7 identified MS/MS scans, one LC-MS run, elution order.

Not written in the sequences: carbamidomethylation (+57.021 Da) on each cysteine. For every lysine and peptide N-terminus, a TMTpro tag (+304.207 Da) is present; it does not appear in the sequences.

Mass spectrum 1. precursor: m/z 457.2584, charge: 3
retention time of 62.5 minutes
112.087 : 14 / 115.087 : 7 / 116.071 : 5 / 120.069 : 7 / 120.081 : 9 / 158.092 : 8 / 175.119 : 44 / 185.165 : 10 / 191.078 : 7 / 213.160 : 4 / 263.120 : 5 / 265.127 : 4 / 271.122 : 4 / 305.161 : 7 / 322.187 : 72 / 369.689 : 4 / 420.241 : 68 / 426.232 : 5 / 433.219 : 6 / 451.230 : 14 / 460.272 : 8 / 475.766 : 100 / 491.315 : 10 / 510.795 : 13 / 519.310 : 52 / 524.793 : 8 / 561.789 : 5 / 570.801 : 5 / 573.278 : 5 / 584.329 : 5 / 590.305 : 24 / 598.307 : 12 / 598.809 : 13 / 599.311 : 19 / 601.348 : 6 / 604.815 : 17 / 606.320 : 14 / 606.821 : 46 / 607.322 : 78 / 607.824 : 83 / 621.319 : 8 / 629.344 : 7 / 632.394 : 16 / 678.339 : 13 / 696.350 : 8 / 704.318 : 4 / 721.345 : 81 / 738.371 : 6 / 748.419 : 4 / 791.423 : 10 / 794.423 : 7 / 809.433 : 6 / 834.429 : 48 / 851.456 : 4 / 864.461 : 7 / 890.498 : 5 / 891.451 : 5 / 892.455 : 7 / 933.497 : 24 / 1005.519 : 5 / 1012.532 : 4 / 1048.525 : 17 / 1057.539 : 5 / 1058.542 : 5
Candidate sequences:
1. DVIMREFR: 99%
Modified residues: only the fixed ones
Precursor error: +1.8 ppm
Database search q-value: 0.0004
Residues whose order the peaks leave open: M4-R5
Marked peaks:
112.087 : 14 immonium R-NH3 / 115.087 : 7 unassigned / 116.071 : 5 unassigned / 120.069 : 7 unassigned / 120.081 : 9 immonium F / 158.092 : 8 y1-NH3 / 175.119 : 44 y1 / 185.165 : 10 internal VI-CO / 191.078 : 7 unassigned / 213.160 : 4 internal VI / 263.120 : 5 unassigned / 265.127 : 4 unassigned / 271.122 : 4 unassigned / 305.161 : 7 y2-NH3 / 322.187 : 72 y2 / 369.689 : 4 y5²⁺ / 420.241 : 68 b1 / 426.232 : 5 y6²⁺ / 433.219 : 6 y3-H2O / 451.230 : 14 y3 / 460.272 : 8 b5²⁺ / 475.766 : 100 y7²⁺ / 491.315 : 10 a2 / 510.795 : 13 unassigned / 519.310 : 52 b2 / 524.793 : 8 b6²⁺ / 561.789 : 5 unassigned / 570.801 : 5 unassigned / 573.278 : 5 unassigned / 584.329 : 5 unassigned / 590.305 : 24 y4-NH3 / 598.307 : 12 unassigned / 598.809 : 13 unassigned / 599.311 : 19 unassigned / 601.348 : 6 unassigned / 604.815 : 17 unassigned / 606.320 : 14 unassigned / 606.821 : 46 unassigned / 607.322 : 78 unassigned / 607.824 : 83 unassigned / 621.319 : 8 unassigned / 629.344 : 7 unassigned / 632.394 : 16 b3 / 678.339 : 13 unassigned / 696.350 : 8 unassigned / 704.318 : 4 unassigned / 721.345 : 81 y5-NH3 / 738.371 : 6 y5 / 748.419 : 4 unassigned / 791.423 : 10 unassigned / 794.423 : 7 unassigned / 809.433 : 6 unassigned / 834.429 : 48 y6-NH3 / 851.456 : 4 y6 / 864.461 : 7 unassigned / 890.498 : 5 unassigned / 891.451 : 5 unassigned / 892.455 : 7 unassigned / 933.497 : 24 y7-NH3 / 1005.519 : 5 unassigned / 1012.532 : 4 unassigned / 1048.525 : 17 unassigned / 1057.539 : 5 unassigned / 1058.542 : 5 unassigned

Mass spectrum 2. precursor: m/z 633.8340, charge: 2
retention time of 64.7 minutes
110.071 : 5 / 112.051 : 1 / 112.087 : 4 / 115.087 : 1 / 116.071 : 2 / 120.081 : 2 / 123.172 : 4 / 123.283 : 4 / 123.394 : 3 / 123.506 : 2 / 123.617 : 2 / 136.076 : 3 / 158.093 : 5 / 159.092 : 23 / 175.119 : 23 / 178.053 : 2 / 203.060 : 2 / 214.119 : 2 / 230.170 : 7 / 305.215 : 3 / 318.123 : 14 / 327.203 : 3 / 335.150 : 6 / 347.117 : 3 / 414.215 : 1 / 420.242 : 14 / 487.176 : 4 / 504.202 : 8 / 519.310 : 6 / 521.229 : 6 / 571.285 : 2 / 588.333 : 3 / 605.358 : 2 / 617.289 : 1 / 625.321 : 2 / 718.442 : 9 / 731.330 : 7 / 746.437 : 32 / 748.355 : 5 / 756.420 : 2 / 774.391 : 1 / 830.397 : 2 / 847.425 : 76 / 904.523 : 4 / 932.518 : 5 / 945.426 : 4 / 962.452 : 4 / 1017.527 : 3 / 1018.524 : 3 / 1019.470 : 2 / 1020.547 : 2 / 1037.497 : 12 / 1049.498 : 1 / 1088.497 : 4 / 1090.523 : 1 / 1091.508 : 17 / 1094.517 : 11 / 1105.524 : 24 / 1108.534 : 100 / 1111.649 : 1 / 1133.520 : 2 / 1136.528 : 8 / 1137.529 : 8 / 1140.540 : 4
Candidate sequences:
1. DVNLWCR: 98%
Modified residues: only the fixed ones
Precursor error: +1.8 ppm
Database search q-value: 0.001
Species: Mus musculus
Residues whose order the peaks leave open: N3-L4
Marked peaks:
110.071 : 5 unassigned / 112.051 : 1 unassigned / 112.087 : 4 immonium R-NH3 / 115.087 : 1 unassigned / 116.071 : 2 unassigned / 120.081 : 2 unassigned / 123.172 : 4 unassigned / 123.283 : 4 unassigned / 123.394 : 3 unassigned / 123.506 : 2 unassigned / 123.617 : 2 unassigned / 136.076 : 3 unassigned / 158.093 : 5 y1-NH3 / 159.092 : 23 immonium W / 175.119 : 23 y1 / 178.053 : 2 unassigned / 203.060 : 2 unassigned / 214.119 : 2 internal VN / 230.170 : 7 unassigned / 305.215 : 3 whole tag / 318.123 : 14 y2-NH3 / 327.203 : 3 internal VNL / 335.150 : 6 y2 / 347.117 : 3 internal WC / 414.215 : 1 internal NLW / 420.242 : 14 b1 / 487.176 : 4 unassigned / 504.202 : 8 y3-NH3 / 519.310 : 6 b2 / 521.229 : 6 y3 / 571.285 : 2 unassigned / 588.333 : 3 unassigned / 605.358 : 2 a3 / 617.289 : 1 y4-NH3 / 625.321 : 2 parent-NH3²⁺ / 718.442 : 9 a4 / 731.330 : 7 y5-NH3 / 746.437 : 32 b4 / 748.355 : 5 y5 / 756.420 : 2 unassigned / 774.391 : 1 unassigned / 830.397 : 2 y6-NH3 / 847.425 : 76 y6 / 904.523 : 4 a5 / 932.518 : 5 b5 / 945.426 : 4 unassigned / 962.452 : 4 unassigned / 1017.527 : 3 unassigned / 1018.524 : 3 unassigned / 1019.470 : 2 unassigned / 1020.547 : 2 unassigned / 1037.497 : 12 unassigned / 1049.498 : 1 unassigned / 1088.497 : 4 unassigned / 1090.523 : 1 unassigned / 1091.508 : 17 unassigned / 1094.517 : 11 unassigned / 1105.524 : 24 unassigned / 1108.534 : 100 unassigned / 1111.649 : 1 unassigned / 1133.520 : 2 unassigned / 1136.528 : 8 unassigned / 1137.529 : 8 unassigned / 1140.540 : 4 unassigned

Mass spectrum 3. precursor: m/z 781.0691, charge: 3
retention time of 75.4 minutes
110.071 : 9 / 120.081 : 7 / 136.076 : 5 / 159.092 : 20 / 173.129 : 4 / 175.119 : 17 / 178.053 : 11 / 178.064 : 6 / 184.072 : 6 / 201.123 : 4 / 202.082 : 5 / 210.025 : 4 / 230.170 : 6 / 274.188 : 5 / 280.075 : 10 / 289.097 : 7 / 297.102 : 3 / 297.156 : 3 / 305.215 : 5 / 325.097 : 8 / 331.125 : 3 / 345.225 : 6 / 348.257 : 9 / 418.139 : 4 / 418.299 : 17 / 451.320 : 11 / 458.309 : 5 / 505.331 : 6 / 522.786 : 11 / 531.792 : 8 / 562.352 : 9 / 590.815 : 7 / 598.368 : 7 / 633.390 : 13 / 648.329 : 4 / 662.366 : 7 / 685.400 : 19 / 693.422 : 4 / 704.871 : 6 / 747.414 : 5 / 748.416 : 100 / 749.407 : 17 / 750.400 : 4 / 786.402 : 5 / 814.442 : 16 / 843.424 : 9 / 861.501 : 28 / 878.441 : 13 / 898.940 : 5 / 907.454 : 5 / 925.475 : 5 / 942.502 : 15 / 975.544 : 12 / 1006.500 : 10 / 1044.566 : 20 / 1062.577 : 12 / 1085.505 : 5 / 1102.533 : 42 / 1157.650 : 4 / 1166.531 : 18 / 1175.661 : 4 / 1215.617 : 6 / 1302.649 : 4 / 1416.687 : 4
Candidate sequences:
1. ISGADINSICQESGM[Oxidation]LAVR: 99%
Modified residues: oxidation on M15
Precursor error: +5.0 ppm
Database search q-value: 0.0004
Species: Mus musculus
Residues whose order the peaks leave open: E12-S13, G14-M15
Marked peaks:
110.071 : 9 unassigned / 120.081 : 7 unassigned / 136.076 : 5 unassigned / 159.092 : 20 unassigned / 173.129 : 4 internal SI-CO / 175.119 : 17 y1 / 178.053 : 11 unassigned / 178.064 : 6 unassigned / 184.072 : 6 internal NS-H2O / 201.123 : 4 internal SI / 202.082 : 5 internal NS / 210.025 : 4 unassigned / 230.170 : 6 unassigned / 274.188 : 5 y2 / 280.075 : 10 unassigned / 289.097 : 7 internal CQ / 297.102 : 3 unassigned / 297.156 : 3 unassigned / 305.215 : 5 whole tag / 325.097 : 8 unassigned / 331.125 : 3 internal SGAD / 345.225 : 6 y3 / 348.257 : 9 unassigned / 418.139 : 4 internal CQE / 418.299 : 17 b1 / 451.320 : 11 unassigned / 458.309 : 5 y4 / 505.331 : 6 b2 / 522.786 : 11 unassigned / 531.792 : 8 unassigned / 562.352 : 9 b3 / 590.815 : 7 unassigned / 598.368 : 7 y6-CH4SO / 633.390 : 13 b4 / 648.329 : 4 unassigned / 662.366 : 7 y6 / 685.400 : 19 y7-CH4SO / 693.422 : 4 unassigned / 704.871 : 6 unassigned / 747.414 : 5 unassigned / 748.416 : 100 b5 / 749.407 : 17 unassigned / 750.400 : 4 unassigned / 786.402 : 5 unassigned / 814.442 : 16 y8-CH4SO / 843.424 : 9 unassigned / 861.501 : 28 b6 / 878.441 : 13 y8 / 898.940 : 5 unassigned / 907.454 : 5 unassigned / 925.475 : 5 unassigned / 942.502 : 15 y9-CH4SO / 975.544 : 12 b7 / 1006.500 : 10 y9 / 1044.566 : 20 b8-H2O / 1062.577 : 12 b8 / 1085.505 : 5 unassigned / 1102.533 : 42 y10-CH4SO / 1157.650 : 4 b9-H2O / 1166.531 : 18 y10 / 1175.661 : 4 b9 / 1215.617 : 6 y11-CH4SO / 1302.649 : 4 y12-CH4SO / 1416.687 : 4 y13-CH4SO

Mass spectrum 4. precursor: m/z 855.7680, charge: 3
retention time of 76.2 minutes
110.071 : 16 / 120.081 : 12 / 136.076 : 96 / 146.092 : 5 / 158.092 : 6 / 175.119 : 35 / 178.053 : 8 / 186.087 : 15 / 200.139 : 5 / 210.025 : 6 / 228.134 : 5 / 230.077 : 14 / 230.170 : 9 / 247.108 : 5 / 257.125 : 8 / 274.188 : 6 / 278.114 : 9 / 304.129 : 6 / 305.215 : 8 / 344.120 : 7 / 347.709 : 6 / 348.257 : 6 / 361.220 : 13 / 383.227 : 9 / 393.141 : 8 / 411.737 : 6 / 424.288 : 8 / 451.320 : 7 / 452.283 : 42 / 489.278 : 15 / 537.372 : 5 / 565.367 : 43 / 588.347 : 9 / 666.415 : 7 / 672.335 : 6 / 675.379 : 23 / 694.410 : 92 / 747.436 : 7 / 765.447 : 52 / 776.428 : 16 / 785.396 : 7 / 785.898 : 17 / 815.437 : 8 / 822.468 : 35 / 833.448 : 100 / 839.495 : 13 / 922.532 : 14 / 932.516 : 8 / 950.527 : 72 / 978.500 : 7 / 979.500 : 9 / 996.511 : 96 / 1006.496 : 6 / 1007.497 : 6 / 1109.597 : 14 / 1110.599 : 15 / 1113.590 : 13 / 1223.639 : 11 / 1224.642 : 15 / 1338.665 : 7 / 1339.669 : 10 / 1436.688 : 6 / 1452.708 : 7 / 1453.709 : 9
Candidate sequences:
1. FIEAGQYNDNLYGTSVQSVR: 99%
Modified residues: only the fixed ones
Precursor error: -0.4 ppm
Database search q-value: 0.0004
Species: Mus musculus
Residues whose order the peaks leave open: none
Marked peaks:
110.071 : 16 unassigned / 120.081 : 12 immonium F / 136.076 : 96 immonium Y / 146.092 : 5 unassigned / 158.092 : 6 y1-NH3 / 175.119 : 35 y1 / 178.053 : 8 unassigned / 186.087 : 15 internal GQ / 200.139 : 5 internal NL-CO / 210.025 : 6 unassigned / 228.134 : 5 internal NL / 230.077 : 14 internal ND / 230.170 : 9 unassigned / 247.108 : 5 unassigned / 257.125 : 8 internal AGQ / 274.188 : 6 y2 / 278.114 : 9 internal YN / 304.129 : 6 unassigned / 305.215 : 8 whole tag / 344.120 : 7 internal NDN / 347.709 : 6 unassigned / 348.257 : 6 unassigned / 361.220 : 13 y3 / 383.227 : 9 unassigned / 393.141 : 8 internal YND / 411.737 : 6 unassigned / 424.288 : 8 a1 / 451.320 : 7 unassigned / 452.283 : 42 b1 / 489.278 : 15 y4 / 537.372 : 5 a2 / 565.367 : 43 b2 / 588.347 : 9 y5 / 666.415 : 7 a3 / 672.335 : 6 unassigned / 675.379 : 23 y6 / 694.410 : 92 b3 / 747.436 : 7 b4-H2O / 765.447 : 52 b4 / 776.428 : 16 y7 / 785.396 : 7 unassigned / 785.898 : 17 unassigned / 815.437 : 8 y8-H2O / 822.468 : 35 b5 / 833.448 : 100 y8 / 839.495 : 13 unassigned / 922.532 : 14 a6 / 932.516 : 8 b6-H2O / 950.527 : 72 b6 / 978.500 : 7 y9-H2O / 979.500 : 9 unassigned / 996.511 : 96 y9 / 1006.496 : 6 unassigned / 1007.497 : 6 unassigned / 1109.597 : 14 y10 / 1110.599 : 15 y10 isotope / 1113.590 : 13 b7 / 1223.639 : 11 y11 / 1224.642 : 15 y11 isotope / 1338.665 : 7 y12 / 1339.669 : 10 y12 isotope / 1436.688 : 6 unassigned / 1452.708 : 7 y13 / 1453.709 : 9 y13 isotope

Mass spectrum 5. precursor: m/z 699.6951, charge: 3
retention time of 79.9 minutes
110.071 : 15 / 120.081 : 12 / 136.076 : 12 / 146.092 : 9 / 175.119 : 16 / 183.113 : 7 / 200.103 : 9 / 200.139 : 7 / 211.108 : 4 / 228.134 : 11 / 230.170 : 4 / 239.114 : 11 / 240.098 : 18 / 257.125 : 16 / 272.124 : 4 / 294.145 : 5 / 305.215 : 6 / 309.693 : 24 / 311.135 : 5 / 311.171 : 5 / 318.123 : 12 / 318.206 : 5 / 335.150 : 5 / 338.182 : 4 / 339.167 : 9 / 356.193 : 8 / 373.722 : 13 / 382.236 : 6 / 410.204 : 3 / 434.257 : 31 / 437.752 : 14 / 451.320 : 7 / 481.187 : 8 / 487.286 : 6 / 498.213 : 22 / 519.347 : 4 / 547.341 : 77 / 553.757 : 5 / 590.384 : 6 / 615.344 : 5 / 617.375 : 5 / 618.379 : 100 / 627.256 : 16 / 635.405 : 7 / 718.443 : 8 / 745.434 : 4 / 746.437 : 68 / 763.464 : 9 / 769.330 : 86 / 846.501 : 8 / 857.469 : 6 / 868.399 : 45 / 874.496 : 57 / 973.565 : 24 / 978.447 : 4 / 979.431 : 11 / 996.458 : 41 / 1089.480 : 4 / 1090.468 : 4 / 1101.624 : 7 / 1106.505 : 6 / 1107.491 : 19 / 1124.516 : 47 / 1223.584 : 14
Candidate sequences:
1. ELAQQVQQVAAEYCR: 99%
Modified residues: only the fixed ones
Precursor error: -0.5 ppm
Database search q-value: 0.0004
Species: Mus musculus
Residues whose order the peaks leave open: none
Marked peaks:
110.071 : 15 unassigned / 120.081 : 12 unassigned / 136.076 : 12 immonium Y / 146.092 : 9 unassigned / 175.119 : 16 y1 / 183.113 : 7 unassigned / 200.103 : 9 internal AQ / 200.139 : 7 internal QV-CO / 211.108 : 4 unassigned / 228.134 : 11 internal QV / 230.170 : 4 unassigned / 239.114 : 11 unassigned / 240.098 : 18 unassigned / 257.125 : 16 internal QQ / 272.124 : 4 internal AAE / 294.145 : 5 unassigned / 305.215 : 6 whole tag / 309.693 : 24 unassigned / 311.135 : 5 unassigned / 311.171 : 5 unassigned / 318.123 : 12 y2-NH3 / 318.206 : 5 unassigned / 335.150 : 5 y2 / 338.182 : 4 unassigned / 339.167 : 9 unassigned / 356.193 : 8 internal QQV / 373.722 : 13 unassigned / 382.236 : 6 unassigned / 410.204 : 3 unassigned / 434.257 : 31 b1 / 437.752 : 14 unassigned / 451.320 : 7 unassigned / 481.187 : 8 y3-NH3 / 487.286 : 6 unassigned / 498.213 : 22 y3 / 519.347 : 4 a2 / 547.341 : 77 b2 / 553.757 : 5 y9-H2O²⁺ / 590.384 : 6 a3 / 615.344 : 5 unassigned / 617.375 : 5 unassigned / 618.379 : 100 b3 / 627.256 : 16 y4 / 635.405 : 7 unassigned / 718.443 : 8 a4 / 745.434 : 4 unassigned / 746.437 : 68 b4 / 763.464 : 9 unassigned / 769.330 : 86 y6 / 846.501 : 8 a5 / 857.469 : 6 b5-NH3 / 868.399 : 45 y7 / 874.496 : 57 b5 / 973.565 : 24 b6 / 978.447 : 4 y8-H2O / 979.431 : 11 y8-NH3 / 996.458 : 41 y8 / 1089.480 : 4 unassigned / 1090.468 : 4 unassigned / 1101.624 : 7 b7 / 1106.505 : 6 y9-H2O / 1107.491 : 19 y9-NH3 / 1124.516 : 47 y9 / 1223.584 : 14 y10

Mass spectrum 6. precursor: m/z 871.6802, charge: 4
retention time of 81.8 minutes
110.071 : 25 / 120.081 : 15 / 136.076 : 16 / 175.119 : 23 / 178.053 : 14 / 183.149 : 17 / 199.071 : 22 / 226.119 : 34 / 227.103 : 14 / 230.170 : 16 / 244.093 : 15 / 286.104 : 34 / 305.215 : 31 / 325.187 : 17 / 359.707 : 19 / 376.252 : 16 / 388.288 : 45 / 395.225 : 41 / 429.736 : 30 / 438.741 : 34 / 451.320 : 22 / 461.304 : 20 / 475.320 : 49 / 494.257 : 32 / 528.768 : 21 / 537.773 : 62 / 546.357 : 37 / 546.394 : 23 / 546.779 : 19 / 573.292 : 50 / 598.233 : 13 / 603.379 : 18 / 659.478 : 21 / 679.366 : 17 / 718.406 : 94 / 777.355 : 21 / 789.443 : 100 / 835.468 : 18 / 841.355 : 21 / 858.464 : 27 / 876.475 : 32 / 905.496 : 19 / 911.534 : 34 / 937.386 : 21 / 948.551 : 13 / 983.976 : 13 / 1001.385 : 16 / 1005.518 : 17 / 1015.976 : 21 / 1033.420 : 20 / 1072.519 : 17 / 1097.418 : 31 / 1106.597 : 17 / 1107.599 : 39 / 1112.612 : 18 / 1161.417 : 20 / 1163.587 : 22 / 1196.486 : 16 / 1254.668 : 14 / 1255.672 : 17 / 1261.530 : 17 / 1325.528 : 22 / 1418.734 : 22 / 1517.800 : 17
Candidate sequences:
1. AVAGDASESALLKCIEVCCGSVM[Oxidation]EM[Oxidation]R: 99%
Modified residues: oxidation on M23 and oxidation on M25
Precursor error: +2.4 ppm
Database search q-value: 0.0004
Species: Mus musculus
Residues whose order the peaks leave open: S9-A10, L11-K13, C14-E16, G20-V22, M23-M25
Marked peaks:
110.071 : 25 unassigned / 120.081 : 15 unassigned / 136.076 : 16 unassigned / 175.119 : 23 y1 / 178.053 : 14 unassigned / 183.149 : 17 unassigned / 199.071 : 22 unassigned / 226.119 : 34 unassigned / 227.103 : 14 unassigned / 230.170 : 16 unassigned / 244.093 : 15 internal AGD / 286.104 : 34 unassigned / 305.215 : 31 whole tag / 325.187 : 17 unassigned / 359.707 : 19 unassigned / 376.252 : 16 b1 / 388.288 : 45 unassigned / 395.225 : 41 unassigned / 429.736 : 30 unassigned / 438.741 : 34 unassigned / 451.320 : 22 unassigned / 461.304 : 20 unassigned / 475.320 : 49 b2 / 494.257 : 32 unassigned / 528.768 : 21 unassigned / 537.773 : 62 unassigned / 546.357 : 37 b3 / 546.394 : 23 unassigned / 546.779 : 19 unassigned / 573.292 : 50 unassigned / 598.233 : 13 y4 / 603.379 : 18 b4 / 659.478 : 21 internal LLK / 679.366 : 17 unassigned / 718.406 : 94 b5 / 777.355 : 21 y7-CH4SO / 789.443 : 100 b6 / 835.468 : 18 internal KCIE / 841.355 : 21 y7 / 858.464 : 27 b7-H2O / 876.475 : 32 b7 / 905.496 : 19 unassigned / 911.534 : 34 b13²⁺ / 937.386 : 21 y8-CH4SO / 948.551 : 13 unassigned / 983.976 : 13 unassigned / 1001.385 : 16 y8 / 1005.518 : 17 b8 / 1015.976 : 21 unassigned / 1033.420 : 20 unassigned / 1072.519 : 17 unassigned / 1097.418 : 31 y9-CH4SO / 1106.597 : 17 unassigned / 1107.599 : 39 unassigned / 1112.612 : 18 b16²⁺ / 1161.417 : 20 y9 / 1163.587 : 22 b10 / 1196.486 : 16 y10-CH4SO / 1254.668 : 14 unassigned / 1255.672 : 17 unassigned / 1261.530 : 17 unassigned / 1325.528 : 22 y11-CH4SO / 1418.734 : 22 unassigned / 1517.800 : 17 unassigned

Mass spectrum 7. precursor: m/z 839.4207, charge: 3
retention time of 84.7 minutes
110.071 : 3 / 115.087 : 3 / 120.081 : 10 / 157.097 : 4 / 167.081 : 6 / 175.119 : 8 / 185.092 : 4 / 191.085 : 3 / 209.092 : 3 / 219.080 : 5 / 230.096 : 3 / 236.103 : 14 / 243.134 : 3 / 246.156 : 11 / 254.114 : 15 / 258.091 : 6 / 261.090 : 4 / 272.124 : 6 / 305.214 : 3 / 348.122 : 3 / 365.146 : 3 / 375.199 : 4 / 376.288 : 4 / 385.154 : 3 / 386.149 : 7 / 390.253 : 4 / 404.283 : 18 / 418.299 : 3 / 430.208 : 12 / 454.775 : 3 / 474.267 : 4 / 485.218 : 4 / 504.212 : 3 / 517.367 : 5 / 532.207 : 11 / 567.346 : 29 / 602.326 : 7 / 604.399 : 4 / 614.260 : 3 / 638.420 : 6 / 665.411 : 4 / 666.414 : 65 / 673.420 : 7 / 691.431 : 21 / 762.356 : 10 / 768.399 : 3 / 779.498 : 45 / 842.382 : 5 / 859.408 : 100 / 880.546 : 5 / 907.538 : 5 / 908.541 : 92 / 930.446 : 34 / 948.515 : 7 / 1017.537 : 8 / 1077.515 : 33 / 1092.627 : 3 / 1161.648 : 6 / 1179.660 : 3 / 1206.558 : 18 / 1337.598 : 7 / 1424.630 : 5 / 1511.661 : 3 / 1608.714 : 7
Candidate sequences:
1. VYVIEPSSMEFAPCQVEAR: 99%
Modified residues: only the fixed ones
Precursor error: -0.4 ppm
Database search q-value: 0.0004
Species: Mus musculus
Residues whose order the peaks leave open: none
Marked peaks:
110.071 : 3 unassigned / 115.087 : 3 unassigned / 120.081 : 10 immonium F / 157.097 : 4 internal PS-CO / 167.081 : 6 internal PS-H2O / 175.119 : 8 y1 / 185.092 : 4 internal PS / 191.085 : 3 internal SM-CO / 209.092 : 3 unassigned / 219.080 : 5 internal SM / 230.096 : 3 internal PC-CO / 236.103 : 14 unassigned / 243.134 : 3 internal IE / 246.156 : 11 y2 / 254.114 : 15 internal PSS-H2O / 258.091 : 6 internal PC / 261.090 : 4 internal ME / 272.124 : 6 internal PSS / 305.214 : 3 whole tag / 348.122 : 3 internal SME / 365.146 : 3 unassigned / 375.199 : 4 y3 / 376.288 : 4 a1 / 385.154 : 3 unassigned / 386.149 : 7 internal PCQ / 390.253 : 4 unassigned / 404.283 : 18 b1 / 418.299 : 3 unassigned / 430.208 : 12 y7²⁺ / 454.775 : 3 unassigned / 474.267 : 4 y4 / 485.218 : 4 internal PCQV / 504.212 : 3 unassigned / 517.367 : 5 unassigned / 532.207 : 11 internal PSSME / 567.346 : 29 b2 / 602.326 : 7 y5 / 604.399 : 4 unassigned / 614.260 : 3 internal PCQVE / 638.420 : 6 a3 / 665.411 : 4 unassigned / 666.414 : 65 b3 / 673.420 : 7 unassigned / 691.431 : 21 unassigned / 762.356 : 10 y6 / 768.399 : 3 unassigned / 779.498 : 45 b4 / 842.382 : 5 y7-NH3 / 859.408 : 100 y7 / 880.546 : 5 a5 / 907.538 : 5 unassigned / 908.541 : 92 b5 / 930.446 : 34 y8 / 948.515 : 7 unassigned / 1017.537 : 8 unassigned / 1077.515 : 33 y9 / 1092.627 : 3 b7 / 1161.648 : 6 b8-H2O / 1179.660 : 3 b8 / 1206.558 : 18 y10 / 1337.598 : 7 y11 / 1424.630 : 5 y12 / 1511.661 : 3 y13 / 1608.714 : 7 y14

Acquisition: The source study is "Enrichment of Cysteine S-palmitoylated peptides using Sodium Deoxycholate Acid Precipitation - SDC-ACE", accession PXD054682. Organisms in this study: Acyrthosiphon pisum and Mus musculus. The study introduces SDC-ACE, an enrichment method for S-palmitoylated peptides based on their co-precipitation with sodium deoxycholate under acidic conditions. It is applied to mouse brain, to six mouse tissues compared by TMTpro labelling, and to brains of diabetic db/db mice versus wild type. Conditions of this sample: material: tissue membrane protein fraction (pooled TMT mix of six tissues); tmt channels: kidney, heart, brain, liver, brown adipose tissue, white adipose tissue (2 replicates each), tissue mixture; extract: SDC-ACE enriched de-palmitoylated peptides; method: TMTpro labelling, high pH RP fractionation, Orbitrap Exploris 480, HCD; fraction: high pH fraction 04. Digest: trypsin. Ion dissociation was performed by HCD.